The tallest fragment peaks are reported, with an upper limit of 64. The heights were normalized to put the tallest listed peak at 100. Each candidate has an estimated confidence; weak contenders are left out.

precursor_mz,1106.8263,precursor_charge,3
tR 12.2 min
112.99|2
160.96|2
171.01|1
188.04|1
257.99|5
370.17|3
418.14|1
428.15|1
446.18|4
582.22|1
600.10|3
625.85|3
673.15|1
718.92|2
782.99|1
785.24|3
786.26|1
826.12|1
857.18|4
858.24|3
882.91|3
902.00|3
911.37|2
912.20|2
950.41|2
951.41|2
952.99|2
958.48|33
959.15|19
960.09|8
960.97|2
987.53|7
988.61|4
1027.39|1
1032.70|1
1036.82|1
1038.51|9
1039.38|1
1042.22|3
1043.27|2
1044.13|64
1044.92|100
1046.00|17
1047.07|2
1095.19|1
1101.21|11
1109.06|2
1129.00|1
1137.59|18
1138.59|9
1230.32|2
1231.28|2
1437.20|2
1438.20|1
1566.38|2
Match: GM[Oxidation]PGSP[Oxidation]GGP[Oxidation]GSDGKP[Oxidation]GPP[Oxidation]GSQGESGRP[Oxidation]GP[Oxidation]PGPSGPR [30%]; or GM[Oxidation]PGSP[Oxidation]GGP[Oxidation]GSDGKP[Oxidation]GP[Oxidation]PGSQGESGRP[Oxidation]GPP[Oxidation]GPSGPR [5%]
Localization is not certain.
Annotated peaks for the leading candidate: 950.41 = y10 | 625.85 = y13++ +SGR | 1044.92 = y22++ | 1109.06 = y23++ +K | 1137.59 = y24++ +G | 882.91 = y28+++ | 902.00 = y29+++ +G | 1437.20 = y31++ +P[Oxidation]G | 958.48 = y31+++ | 987.53 = y32+++ +S | 446.18 = b5 | 1230.32 = b14 | 912.20 = b11-H2O | 951.41 = y10 M+1 | 1231.28 = b14 M+1

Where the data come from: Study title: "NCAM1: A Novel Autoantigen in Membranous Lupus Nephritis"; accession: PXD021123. Source species: Homo sapiens. The enzyme used for digestion was trypsin. Instrument = Orbitrap Fusion Lumos. Fragment masses are of low resolution, good to about 0.5 m/z.